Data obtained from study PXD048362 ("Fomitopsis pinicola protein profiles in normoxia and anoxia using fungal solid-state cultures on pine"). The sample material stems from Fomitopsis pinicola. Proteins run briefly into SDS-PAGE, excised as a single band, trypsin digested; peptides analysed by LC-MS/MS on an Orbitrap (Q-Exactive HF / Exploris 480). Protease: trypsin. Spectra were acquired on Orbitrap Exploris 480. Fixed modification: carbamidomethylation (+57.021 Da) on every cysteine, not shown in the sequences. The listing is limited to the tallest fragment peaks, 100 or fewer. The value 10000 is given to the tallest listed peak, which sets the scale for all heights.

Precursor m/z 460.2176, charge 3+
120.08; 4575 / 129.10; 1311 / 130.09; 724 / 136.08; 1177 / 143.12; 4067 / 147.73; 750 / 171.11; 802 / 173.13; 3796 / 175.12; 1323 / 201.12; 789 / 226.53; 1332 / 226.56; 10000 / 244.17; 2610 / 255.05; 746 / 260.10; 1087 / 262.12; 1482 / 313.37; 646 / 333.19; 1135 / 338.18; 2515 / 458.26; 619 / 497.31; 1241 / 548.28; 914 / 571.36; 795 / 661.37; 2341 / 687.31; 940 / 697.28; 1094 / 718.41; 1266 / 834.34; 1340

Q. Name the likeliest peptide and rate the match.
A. GLFNIHDEDYR
Match probability: 0.95
Other contenders: -

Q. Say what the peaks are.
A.
175.12: y1
338.18: y2
697.28: y5
834.34: y6
171.11: b2
143.12: a2
120.08: immonium F
136.08: immonium Y